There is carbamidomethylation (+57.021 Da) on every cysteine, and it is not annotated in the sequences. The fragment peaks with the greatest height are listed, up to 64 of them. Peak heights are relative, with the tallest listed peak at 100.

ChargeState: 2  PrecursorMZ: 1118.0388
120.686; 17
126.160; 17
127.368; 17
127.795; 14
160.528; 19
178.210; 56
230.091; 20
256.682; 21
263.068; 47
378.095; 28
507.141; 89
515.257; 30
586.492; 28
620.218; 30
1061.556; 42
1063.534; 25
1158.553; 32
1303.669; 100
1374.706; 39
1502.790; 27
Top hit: DM(ox)DELLQALEGAQSESELLK
Confidence: fairly high, 90%
Modifications: oxidation on M2
Formula: C93H155N23O38S
Calculated mass: 2234.0624 Da
Precursor mass error: +0.3 ppm
Cleavages seen: 8 of 19
Protein: Mitotic spindle assembly checkpoint protein MAD1 (LOC113504159, A0A7E5WPQ0)
Residues the ladder does not order: D1-M2, L9-E10, G11-K20
Peak assignments:
ion	m/z
b2	263.068
b3	378.095
b4	507.141
b5	620.218
y10	1061.556
y12	1303.669
y13	1374.706
y14	1502.790

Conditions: Species listed for the study: Spodoptera frugiperda and Trichoplusia ni. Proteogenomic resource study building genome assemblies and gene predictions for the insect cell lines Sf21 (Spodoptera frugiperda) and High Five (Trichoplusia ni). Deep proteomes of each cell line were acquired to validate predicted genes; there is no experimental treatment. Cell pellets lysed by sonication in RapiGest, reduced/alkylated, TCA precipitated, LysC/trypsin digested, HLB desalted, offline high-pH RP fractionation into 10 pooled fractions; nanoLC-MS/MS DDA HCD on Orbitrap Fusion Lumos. The digesting enzyme was trypsin. Fragment m/z values are singly charged equivalents where a charge could be assigned, and as recorded otherwise.